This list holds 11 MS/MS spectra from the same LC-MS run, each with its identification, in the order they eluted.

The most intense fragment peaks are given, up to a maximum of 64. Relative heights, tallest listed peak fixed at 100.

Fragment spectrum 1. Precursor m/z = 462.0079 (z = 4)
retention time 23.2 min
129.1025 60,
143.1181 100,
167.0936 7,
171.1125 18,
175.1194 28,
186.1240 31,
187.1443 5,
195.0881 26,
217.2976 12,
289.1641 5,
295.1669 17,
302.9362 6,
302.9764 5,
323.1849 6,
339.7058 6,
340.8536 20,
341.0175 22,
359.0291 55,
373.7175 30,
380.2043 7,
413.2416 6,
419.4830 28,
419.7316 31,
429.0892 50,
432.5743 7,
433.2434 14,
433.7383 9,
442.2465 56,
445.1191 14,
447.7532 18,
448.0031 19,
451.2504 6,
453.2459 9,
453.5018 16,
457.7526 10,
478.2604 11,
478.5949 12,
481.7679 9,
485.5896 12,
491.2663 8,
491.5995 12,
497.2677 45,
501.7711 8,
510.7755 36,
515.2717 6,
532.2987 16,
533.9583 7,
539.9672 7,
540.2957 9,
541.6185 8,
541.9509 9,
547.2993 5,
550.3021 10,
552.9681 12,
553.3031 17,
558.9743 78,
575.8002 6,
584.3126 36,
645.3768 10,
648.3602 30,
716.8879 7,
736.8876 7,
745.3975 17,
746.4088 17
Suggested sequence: GLGKGHKFHHTIGGSRR
Assignment confidence: 0.99
PTMs: none
Identified fragments: 143.1181 = a2, 167.0936 = internal-GH-CO, 171.1125 = b2, 175.1194 = y1, 186.1240 = internal-GK, 195.0881 = internal-GH, 295.1669 = y8(3+), 323.1849 = internal-KGH, 339.7058 = b7(2+), 340.8536 = y9(3+), 373.7175 = y7(2+), 380.2043 = internal-GKGH, 413.2416 = b8(2+), 419.4830 = y15(4+), 419.7316 = y15(4+) 13C, 432.5743 = y11(3+), 433.2434 = y8-H2O(2+), 433.7383 = y8-NH3(2+), 442.2465 = y8(2+), 447.7532 = y16(4+), 448.0031 = y16(4+) 13C, 457.7526 = prec-NH3(4+), 478.2604 = y12(3+), 478.5949 = y12(3+) 13C, 481.7679 = b9(2+), 497.2677 = y13(3+), 501.7711 = y9-H2O(2+), 510.7755 = y9(2+), 515.2717 = y5-NH3, 532.2987 = y5, 539.9672 = y14(3+), 558.9743 = y15(3+), 575.8002 = y10-NH3(2+), 584.3126 = y10(2+), 645.3768 = y6, 648.3602 = y11(2+), 716.8879 = y12(2+), 736.8876 = y13-NH3(2+), 745.3975 = y13(2+)

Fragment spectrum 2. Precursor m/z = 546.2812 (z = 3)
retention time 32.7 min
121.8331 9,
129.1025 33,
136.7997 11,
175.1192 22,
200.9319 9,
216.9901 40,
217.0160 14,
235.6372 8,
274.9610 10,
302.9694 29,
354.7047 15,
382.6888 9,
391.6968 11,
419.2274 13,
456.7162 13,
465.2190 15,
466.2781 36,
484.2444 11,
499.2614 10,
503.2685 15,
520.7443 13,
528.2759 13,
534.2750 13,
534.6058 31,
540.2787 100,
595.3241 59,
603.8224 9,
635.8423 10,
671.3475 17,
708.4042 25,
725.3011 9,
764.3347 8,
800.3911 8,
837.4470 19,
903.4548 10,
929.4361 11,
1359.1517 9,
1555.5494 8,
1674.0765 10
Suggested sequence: EQREKEEIEKYR
Assignment confidence: 0.99
PTMs: none
Identified fragments: 175.1192 = y1, 354.7047 = y5(2+), 391.6968 = b6-H2O(2+), 419.2274 = y6(2+), 465.2190 = b7(2+), 466.2781 = y3, 503.2685 = y11(3+), 540.2787 = prec-H2O(3+), 595.3241 = y4, 671.3475 = b5, 708.4042 = y5, 800.3911 = b6, 837.4470 = y6, 929.4361 = b7

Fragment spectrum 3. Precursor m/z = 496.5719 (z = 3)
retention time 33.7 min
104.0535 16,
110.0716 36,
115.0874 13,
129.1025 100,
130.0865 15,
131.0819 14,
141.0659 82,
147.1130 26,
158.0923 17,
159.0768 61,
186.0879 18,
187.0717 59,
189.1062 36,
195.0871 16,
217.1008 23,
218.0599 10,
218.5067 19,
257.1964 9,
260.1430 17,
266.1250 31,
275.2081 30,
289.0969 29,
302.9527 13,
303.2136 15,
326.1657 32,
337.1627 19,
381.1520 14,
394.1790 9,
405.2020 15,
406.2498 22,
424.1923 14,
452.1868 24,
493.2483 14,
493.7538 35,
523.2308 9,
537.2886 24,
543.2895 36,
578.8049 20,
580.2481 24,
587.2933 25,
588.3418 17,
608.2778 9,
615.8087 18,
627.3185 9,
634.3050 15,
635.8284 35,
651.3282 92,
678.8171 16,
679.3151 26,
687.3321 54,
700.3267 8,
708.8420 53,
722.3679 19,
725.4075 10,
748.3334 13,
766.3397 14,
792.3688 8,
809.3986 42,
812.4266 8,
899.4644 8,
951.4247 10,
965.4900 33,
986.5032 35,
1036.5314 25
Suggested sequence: ADAGHAGVSANMMKK
Assignment confidence: 0.90
PTMs: none
Identified fragments: 104.0535 = M immonium, 110.0716 = H immonium, 129.1025 = y1-H2O, 130.0865 = y1-NH3, 147.1130 = y1, 158.0923 = internal-AN-CO, 159.0768 = a2, 186.0879 = internal-AN, 187.0717 = b2, 195.0871 = internal-GH, 257.1964 = y2-H2O, 260.1430 = internal-MK, 266.1250 = internal-AGH, 275.2081 = y2, 326.1657 = y5(2+), 337.1627 = internal-AGHA, 381.1520 = internal-DAGH, 405.2020 = y7(2+), 406.2498 = y3, 424.1923 = a5, 452.1868 = b5, 523.2308 = b6, 537.2886 = y4, 580.2481 = b7, 587.2933 = y11(2+), 615.8087 = y12(2+), 634.3050 = y5-NH3, 651.3282 = y5, 679.3151 = b8, 700.3267 = y14-NH3(2+), 708.8420 = y14(2+), 722.3679 = y6, 748.3334 = b9-H2O, 766.3397 = b9, 792.3688 = y7-NH3, 809.3986 = y7, 951.4247 = b11, 965.4900 = y9, 1036.5314 = y10

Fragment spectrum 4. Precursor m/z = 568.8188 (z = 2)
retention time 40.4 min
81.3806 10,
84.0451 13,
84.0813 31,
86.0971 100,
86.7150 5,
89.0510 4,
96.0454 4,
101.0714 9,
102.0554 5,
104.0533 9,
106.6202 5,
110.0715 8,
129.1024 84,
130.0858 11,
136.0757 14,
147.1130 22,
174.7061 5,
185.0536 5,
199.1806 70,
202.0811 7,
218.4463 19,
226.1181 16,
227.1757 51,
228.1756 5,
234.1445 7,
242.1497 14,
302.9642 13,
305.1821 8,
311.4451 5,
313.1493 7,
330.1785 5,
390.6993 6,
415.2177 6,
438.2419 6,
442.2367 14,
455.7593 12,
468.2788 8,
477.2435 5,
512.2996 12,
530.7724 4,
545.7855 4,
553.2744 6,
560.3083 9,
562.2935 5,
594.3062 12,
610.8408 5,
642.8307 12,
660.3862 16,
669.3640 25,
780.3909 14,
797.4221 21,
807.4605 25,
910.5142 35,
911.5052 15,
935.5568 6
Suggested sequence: SNKFAIETVK
Assignment confidence: 0.90
PTMs: none
Identified fragments: 84.0451 = E-H2O immonium, 84.0813 = K-NH3 immonium, 86.0971 = L/I immonium, 102.0554 = E immonium, 129.1024 = y1-H2O, 130.0858 = y1-NH3, 147.1130 = y1, 185.0536 = b2-NH3, 202.0811 = b2, 313.1493 = b3-NH3, 330.1785 = b3, 415.2177 = internal-AIET, 468.2788 = y8(2+), 477.2435 = b4, 560.3083 = prec-NH3(2+), 660.3862 = y6, 807.4605 = y7, 935.5568 = y8

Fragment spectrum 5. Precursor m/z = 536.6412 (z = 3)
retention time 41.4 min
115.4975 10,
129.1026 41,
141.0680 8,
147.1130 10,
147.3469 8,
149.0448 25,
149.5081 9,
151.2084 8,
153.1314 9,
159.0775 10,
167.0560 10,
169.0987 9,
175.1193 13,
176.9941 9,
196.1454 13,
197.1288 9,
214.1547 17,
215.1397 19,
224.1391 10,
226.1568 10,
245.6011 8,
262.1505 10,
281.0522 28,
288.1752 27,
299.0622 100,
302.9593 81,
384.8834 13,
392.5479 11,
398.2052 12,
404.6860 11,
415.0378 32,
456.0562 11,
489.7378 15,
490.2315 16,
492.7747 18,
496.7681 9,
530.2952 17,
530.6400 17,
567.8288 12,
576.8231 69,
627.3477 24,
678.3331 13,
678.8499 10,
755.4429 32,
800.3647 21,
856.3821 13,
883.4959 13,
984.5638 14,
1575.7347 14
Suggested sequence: QLLTPATGAPKPQGTK
Assignment confidence: 0.90
PTMs: none
Identified fragments: 129.1026 = y1-H2O, 147.1130 = y1, 214.1547 = a2, 224.1391 = b2-H2O, 398.2052 = internal-PATGA, 492.7747 = y10(2+), 530.2952 = y5, 530.6400 = prec-H2O(3+), 576.8231 = y12(2+), 627.3477 = y13(2+), 755.4429 = y7, 883.4959 = y9

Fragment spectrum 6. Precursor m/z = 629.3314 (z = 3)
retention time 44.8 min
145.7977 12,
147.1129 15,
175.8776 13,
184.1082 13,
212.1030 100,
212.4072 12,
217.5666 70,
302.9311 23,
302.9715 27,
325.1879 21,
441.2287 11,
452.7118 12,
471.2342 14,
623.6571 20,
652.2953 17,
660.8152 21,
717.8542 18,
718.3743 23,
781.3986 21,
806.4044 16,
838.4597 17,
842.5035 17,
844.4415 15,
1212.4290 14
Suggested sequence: PNIKIFSGSSHQDLSQK
Assignment confidence: 0.90
PTMs: none
Identified fragments: 147.1129 = y1, 184.1082 = a2, 212.1030 = b2, 325.1879 = b3, 623.6571 = prec-NH3(3+), 652.2953 = y12-NH3(2+), 660.8152 = y12(2+), 718.3743 = y6, 781.3986 = y14(2+), 806.4044 = b15(2+)

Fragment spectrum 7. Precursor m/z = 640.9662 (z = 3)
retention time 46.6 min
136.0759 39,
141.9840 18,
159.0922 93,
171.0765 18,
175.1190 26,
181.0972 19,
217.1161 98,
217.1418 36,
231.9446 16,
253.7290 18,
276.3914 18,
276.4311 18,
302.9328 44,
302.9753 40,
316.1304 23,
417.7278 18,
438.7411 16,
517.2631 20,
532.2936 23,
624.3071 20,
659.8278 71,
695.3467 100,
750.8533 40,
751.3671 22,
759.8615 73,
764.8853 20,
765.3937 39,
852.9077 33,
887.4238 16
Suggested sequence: ESWEAAQETWEDKRR
Assignment confidence: 0.90
PTMs: none
Identified fragments: 159.0922 = W immonium, 175.1190 = y1, 316.1304 = internal-WE, 624.3071 = y9(2+), 659.8278 = y10(2+), 695.3467 = y11(2+), 759.8615 = y12(2+), 852.9077 = y13(2+), 887.4238 = y14-H2O(2+)

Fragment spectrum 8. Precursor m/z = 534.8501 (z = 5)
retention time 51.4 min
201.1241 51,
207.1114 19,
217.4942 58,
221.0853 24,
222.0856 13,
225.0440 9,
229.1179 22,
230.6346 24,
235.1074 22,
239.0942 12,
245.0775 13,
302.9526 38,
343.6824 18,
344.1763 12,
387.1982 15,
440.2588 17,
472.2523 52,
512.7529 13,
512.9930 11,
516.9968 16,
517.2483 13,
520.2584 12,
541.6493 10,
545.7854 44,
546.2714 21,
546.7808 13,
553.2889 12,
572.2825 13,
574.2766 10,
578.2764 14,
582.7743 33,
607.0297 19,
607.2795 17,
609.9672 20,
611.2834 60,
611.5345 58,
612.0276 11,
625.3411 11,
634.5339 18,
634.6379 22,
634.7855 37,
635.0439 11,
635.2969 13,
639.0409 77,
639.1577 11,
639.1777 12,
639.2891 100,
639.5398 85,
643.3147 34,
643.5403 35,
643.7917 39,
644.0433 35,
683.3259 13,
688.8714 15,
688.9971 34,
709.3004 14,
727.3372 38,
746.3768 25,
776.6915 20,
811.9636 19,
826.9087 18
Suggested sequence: VEDFDHTSRESNYFGLSPEERR
Assignment confidence: 0.90
PTMs: none
Identified fragments: 201.1241 = a2, 229.1179 = b2, 230.6346 = y3(2+), 343.6824 = y5(2+), 387.1982 = y6(2+), 472.2523 = y8(2+), 545.7854 = y9(2+), 572.2825 = y4-NH3, 643.3147 = y16(3+), 688.9971 = y17(3+), 709.3004 = b12(2+), 727.3372 = y18(3+)

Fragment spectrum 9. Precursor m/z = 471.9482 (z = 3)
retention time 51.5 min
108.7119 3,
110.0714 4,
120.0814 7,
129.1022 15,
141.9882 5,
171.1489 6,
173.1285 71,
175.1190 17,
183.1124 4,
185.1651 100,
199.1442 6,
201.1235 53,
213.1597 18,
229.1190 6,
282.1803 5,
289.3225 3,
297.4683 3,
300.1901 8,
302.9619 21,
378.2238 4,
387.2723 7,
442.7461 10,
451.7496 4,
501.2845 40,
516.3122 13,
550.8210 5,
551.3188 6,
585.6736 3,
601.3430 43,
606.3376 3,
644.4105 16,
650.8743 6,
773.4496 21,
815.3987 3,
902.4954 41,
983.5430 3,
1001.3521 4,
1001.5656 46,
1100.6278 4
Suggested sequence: LVTVVEEKELVR
Assignment confidence: 0.99
PTMs: none
Identified fragments: 171.1489 = internal-VV-CO, 173.1285 = internal-VT-CO, 175.1190 = y1, 183.1124 = internal-VT-H2O, 185.1651 = a2, 199.1442 = internal-VV, 201.1235 = internal-VT, 213.1597 = b2, 229.1190 = internal-VE, 282.1803 = internal-VTV-H2O, 300.1901 = internal-VTV, 378.2238 = y6-H2O(2+), 387.2723 = y3, 442.7461 = y7-H2O(2+), 451.7496 = y7(2+), 501.2845 = y8(2+), 516.3122 = y4, 550.8210 = y9(2+), 551.3188 = y9(2+) 13C, 601.3430 = y10(2+), 644.4105 = y5, 650.8743 = y11(2+), 773.4496 = y6, 902.4954 = y7, 983.5430 = y8-H2O, 1001.5656 = y8, 1100.6278 = y9

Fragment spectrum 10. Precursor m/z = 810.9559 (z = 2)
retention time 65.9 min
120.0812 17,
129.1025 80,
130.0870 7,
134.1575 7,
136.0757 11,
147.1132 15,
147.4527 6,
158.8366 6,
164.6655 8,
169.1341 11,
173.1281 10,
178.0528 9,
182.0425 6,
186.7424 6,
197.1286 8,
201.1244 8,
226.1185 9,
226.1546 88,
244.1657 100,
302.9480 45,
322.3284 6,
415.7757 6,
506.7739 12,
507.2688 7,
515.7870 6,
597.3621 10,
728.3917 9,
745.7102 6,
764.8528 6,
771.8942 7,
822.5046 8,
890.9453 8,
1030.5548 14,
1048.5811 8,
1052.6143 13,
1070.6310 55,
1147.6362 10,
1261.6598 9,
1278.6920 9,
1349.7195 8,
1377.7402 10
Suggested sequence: (-17.03)-QDVPKPVLTSVMVPK
Assignment confidence: 0.90
PTMs: cyclisation to pyroglutamate on the N-terminus
Identified fragments: 129.1025 = y1-H2O, 130.0870 = y1-NH3, 147.1132 = y1, 226.1546 = y2-H2O, 244.1657 = y2, 515.7870 = b10-H2O(2+), 597.3621 = internal-PVLTSV, 1030.5548 = b10-H2O, 1048.5811 = b10, 1052.6143 = y10-H2O, 1070.6310 = y10, 1147.6362 = b11, 1261.6598 = b12-NH3, 1278.6920 = b12, 1377.7402 = b13

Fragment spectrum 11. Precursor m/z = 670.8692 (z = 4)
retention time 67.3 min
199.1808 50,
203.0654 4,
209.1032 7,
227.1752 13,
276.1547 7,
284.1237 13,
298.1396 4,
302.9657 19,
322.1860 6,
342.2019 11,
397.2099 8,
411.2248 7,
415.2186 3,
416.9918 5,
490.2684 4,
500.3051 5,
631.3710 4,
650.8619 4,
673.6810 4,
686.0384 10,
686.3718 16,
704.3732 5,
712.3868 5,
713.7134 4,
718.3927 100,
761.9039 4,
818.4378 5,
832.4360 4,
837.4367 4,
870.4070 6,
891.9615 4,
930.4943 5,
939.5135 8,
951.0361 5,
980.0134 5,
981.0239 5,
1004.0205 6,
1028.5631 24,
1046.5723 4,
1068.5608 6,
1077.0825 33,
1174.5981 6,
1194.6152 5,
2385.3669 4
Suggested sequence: LLDSVPPTAISHFKQSAEKLIEEK
Assignment confidence: 0.90
PTMs: none
Identified fragments: 199.1808 = a2, 203.0654 = internal-DS, 227.1752 = b2, 276.1547 = y2, 342.2019 = b3, 411.2248 = b4-H2O, 415.2186 = internal-LDSV, 631.3710 = y5, 686.0384 = y18(3+), 686.3718 = y18(3+) 13C, 718.3927 = y19(3+), 837.4367 = y14(2+), 1028.5631 = y18(2+), 1046.5723 = y9, 1068.5608 = y19-NH3(2+), 1077.0825 = y19(2+)

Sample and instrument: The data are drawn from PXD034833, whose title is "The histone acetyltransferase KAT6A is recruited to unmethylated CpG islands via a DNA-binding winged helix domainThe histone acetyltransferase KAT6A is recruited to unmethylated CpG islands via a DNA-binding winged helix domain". This one is from Homo sapiens. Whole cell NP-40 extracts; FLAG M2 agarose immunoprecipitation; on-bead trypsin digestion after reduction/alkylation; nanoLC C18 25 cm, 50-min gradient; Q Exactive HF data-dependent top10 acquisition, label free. Experimental condition: strain: HEK293; material: cells; extract: FLAG immunoprecipitation. The protease here was trypsin. Fragmentation by HCD; spectra measured on Q Exactive HF.